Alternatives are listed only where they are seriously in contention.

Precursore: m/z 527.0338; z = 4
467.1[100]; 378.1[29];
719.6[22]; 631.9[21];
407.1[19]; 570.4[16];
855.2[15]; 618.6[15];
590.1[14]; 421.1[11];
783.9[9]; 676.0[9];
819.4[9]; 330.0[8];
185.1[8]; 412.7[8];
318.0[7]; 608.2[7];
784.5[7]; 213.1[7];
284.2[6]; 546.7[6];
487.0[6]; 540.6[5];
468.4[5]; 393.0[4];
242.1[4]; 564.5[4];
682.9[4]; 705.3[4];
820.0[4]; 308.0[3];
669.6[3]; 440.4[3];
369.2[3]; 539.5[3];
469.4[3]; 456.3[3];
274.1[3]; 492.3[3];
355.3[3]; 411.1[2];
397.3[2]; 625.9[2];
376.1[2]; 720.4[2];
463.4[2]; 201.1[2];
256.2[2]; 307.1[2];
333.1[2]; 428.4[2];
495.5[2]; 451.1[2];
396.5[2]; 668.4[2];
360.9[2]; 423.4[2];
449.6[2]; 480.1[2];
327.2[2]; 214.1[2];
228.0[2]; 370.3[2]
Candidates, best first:
* VLALAAESDPNVRTEGH[Carbamidomethyl]LR [0.30]
* VLALAAESDPNVRTE[Carbamidomethyl]GHLR [0.25]
* VLALAAESD[Carbamidomethyl]PNVRTEGHLR [0.10]
Neutral mass: 2104.106 Da
What each peak is (first sequence): 719.6 y12++ or b14++; 631.9 y17+++; 855.2 y15++; 618.6 y10++; 783.9 y13++ or b15++; 676.0 y11++; 819.4 y14++; 185.1 a2; 213.1 b2; 284.2 b3; 468.4 b5; 397.3 b4; 256.2 a3

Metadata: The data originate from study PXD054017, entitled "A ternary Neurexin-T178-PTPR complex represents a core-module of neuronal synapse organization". Organisms in this study: Mus musculus and Rattus norvegicus. The sample: material: brain membrane fraction; treatment: affinity purification with anti-NRX1-3; method: Orbitrap Elite, CID top10. Enzyme: trypsin. Fragment tolerance: 0.5 m/z.